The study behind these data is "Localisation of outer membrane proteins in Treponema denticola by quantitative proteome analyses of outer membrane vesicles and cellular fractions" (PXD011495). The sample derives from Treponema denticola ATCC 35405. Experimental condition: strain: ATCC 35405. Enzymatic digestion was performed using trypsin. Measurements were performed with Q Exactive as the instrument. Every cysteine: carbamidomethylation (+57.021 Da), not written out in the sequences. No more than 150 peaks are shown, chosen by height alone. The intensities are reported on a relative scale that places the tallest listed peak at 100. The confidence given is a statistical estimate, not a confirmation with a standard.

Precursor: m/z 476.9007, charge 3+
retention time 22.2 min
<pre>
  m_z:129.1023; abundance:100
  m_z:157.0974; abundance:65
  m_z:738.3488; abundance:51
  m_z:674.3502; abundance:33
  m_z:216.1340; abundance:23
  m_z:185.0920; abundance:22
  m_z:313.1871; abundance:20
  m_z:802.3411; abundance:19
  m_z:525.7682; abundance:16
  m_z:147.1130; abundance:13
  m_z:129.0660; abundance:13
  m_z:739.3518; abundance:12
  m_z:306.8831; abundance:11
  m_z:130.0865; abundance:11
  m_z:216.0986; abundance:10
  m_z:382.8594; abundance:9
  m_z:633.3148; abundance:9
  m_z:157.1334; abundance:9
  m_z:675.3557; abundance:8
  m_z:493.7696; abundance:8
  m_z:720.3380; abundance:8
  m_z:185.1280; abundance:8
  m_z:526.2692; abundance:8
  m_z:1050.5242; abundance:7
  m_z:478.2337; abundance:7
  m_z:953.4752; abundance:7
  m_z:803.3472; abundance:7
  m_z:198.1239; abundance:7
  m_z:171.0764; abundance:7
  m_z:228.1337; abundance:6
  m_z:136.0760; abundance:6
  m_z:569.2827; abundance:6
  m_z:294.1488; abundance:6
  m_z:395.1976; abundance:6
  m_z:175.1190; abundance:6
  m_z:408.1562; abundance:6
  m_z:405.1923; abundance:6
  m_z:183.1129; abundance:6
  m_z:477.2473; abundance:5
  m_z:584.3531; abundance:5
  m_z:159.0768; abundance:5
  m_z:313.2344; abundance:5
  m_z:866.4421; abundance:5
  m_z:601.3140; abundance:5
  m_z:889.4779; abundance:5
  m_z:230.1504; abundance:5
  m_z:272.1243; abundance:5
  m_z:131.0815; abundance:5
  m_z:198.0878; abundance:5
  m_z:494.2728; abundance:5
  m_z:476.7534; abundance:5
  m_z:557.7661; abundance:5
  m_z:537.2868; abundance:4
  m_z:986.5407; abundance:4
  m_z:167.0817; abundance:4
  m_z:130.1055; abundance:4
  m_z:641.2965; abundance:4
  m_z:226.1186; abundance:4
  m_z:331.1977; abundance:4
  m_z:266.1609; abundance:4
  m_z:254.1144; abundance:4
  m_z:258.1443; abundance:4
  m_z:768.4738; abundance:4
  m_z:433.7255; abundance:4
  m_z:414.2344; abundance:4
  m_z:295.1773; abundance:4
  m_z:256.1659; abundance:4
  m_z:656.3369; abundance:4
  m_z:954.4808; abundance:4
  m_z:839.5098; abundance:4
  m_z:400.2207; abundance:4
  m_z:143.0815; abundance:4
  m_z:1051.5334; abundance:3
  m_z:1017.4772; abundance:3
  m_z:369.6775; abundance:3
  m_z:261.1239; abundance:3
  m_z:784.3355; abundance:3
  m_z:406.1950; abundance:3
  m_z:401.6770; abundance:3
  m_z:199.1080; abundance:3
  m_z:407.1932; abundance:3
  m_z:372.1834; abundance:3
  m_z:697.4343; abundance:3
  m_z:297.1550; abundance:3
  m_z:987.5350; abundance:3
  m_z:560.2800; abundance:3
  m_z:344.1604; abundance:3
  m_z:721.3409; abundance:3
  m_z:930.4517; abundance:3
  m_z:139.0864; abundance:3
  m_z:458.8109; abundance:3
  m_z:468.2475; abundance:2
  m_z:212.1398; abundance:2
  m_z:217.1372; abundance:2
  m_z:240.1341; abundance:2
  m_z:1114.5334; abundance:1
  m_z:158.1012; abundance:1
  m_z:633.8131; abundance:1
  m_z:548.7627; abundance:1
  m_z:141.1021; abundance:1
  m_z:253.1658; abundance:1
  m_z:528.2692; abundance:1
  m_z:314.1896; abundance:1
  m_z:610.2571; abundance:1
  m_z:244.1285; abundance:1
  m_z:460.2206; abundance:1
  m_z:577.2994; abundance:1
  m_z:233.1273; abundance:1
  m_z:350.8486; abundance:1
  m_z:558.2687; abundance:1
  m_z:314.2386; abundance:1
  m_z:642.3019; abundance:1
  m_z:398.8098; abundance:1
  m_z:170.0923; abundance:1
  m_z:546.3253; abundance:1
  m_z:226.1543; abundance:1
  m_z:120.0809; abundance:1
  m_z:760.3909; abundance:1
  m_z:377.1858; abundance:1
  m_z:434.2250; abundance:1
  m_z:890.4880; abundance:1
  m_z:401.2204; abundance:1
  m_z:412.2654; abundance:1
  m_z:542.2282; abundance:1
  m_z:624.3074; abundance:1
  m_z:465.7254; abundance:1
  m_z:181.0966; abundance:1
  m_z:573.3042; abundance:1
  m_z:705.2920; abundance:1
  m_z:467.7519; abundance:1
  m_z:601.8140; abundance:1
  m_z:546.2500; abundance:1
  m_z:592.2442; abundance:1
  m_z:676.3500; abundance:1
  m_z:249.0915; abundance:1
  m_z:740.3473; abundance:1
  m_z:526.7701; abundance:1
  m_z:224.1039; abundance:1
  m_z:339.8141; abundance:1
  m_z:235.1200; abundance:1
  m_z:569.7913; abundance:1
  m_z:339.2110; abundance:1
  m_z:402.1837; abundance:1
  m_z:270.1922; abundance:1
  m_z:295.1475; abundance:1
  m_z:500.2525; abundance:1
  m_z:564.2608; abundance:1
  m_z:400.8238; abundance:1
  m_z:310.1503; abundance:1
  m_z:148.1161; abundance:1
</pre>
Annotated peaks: y1 at 147.1130, y2 at 294.1488, y3 at 395.1976, y4 at 542.2282, y5 at 705.2920, y6 at 802.3411, y6++ at 401.6770, y7 at 930.4517, y7++ at 465.7254, y8 at 1017.4772, y9 at 1114.5334, y9++ at 557.7661, b2 at 157.0974, b3 at 228.1337, y1-NH3 at 130.0865, y2-CH4SO at 230.1504, y3-CH4SO at 331.1977, y3-H2O at 377.1858, y4-CH4SO at 478.2337, y5-CH4SO at 641.2965, y6-CH4SO at 738.3488, y6-H2O at 784.3355, y6-CH4SO++ at 369.6775, y7-CH4SO at 866.4421, y7-CH4SO++ at 433.7255, y8-CH4SO at 953.4752, y9-CH4SO at 1050.5242, y9-CH4SO++ at 525.7682, y9-H2O++ at 548.7627, b2-H2O at 139.0864, b4-H2O at 297.1550, a2 at 129.1023, GAS-H2O internal at 198.0878, GAS internal at 216.0986, SPS-H2O internal at 254.1144, SPS internal at 272.1243, PSK-H2O internal at 295.1773, PSK internal at 313.1871, SPSK internal at 400.2207, PYM[Oxidation] internal at 408.1562, PSKPY internal at 573.3042, PSKPYM[Oxidation] internal at 720.3380, immonium Y at 136.0760, a2 13C at 130.1055, y1 13C at 148.1161, b2 13C at 158.1012, PSK internal 13C at 314.1896, SPSK internal 13C at 401.2204, y7-CH4SO++ 13C at 434.2250, y9-CH4SO++ 13C at 526.2692, y9-CH4SO++ 13C2 at 526.7701, y9++ 13C at 558.2687, y5-CH4SO 13C at 642.3019, PSKPYM[Oxidation] internal 13C at 721.3409, y6-CH4SO 13C at 739.3518, y6 13C at 803.3472, y8-CH4SO 13C at 954.4808, y9-CH4SO 13C at 1051.5334
First choice: VGASPSKPYM[Oxidation]TM[Oxidation]K
Match probability: 99%
Elemental formula: C61H101N15O20S2
Share of listed intensity explained: 58%
Organism: Treponema denticola
Observed mass: 1427.680 Da
Order taken from the database: V1-G2
Likely co-fragmented peptide: LAAITAHKK (2+, m/z 476.80): b2 at 185.1280, b3 at 256.1659, y3 at 412.2654, y5 at 584.3531, y6 at 697.4343, y7 at 768.4738, y8 at 839.5098